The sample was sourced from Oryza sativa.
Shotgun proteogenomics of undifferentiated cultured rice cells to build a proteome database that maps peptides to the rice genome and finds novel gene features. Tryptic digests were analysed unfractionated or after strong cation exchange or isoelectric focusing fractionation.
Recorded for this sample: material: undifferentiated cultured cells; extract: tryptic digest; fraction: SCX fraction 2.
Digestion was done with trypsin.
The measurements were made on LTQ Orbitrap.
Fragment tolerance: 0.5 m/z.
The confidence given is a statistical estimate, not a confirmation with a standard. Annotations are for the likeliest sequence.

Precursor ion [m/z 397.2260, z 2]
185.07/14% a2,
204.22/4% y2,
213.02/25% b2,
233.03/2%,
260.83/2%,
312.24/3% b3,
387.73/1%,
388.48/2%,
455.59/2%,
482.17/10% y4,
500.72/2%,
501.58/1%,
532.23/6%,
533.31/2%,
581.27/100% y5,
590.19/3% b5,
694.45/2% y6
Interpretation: VIVYDGK (secure, 99%)
Mods: none | Elemental formula: C37H60N8O11 | Calculated mass: 792.4382 Da | Bond coverage: 4 of 6 | Precursor neutral mass: 792.437 Da | Order not fixed by the main ion series: Y4-D5, G6-K7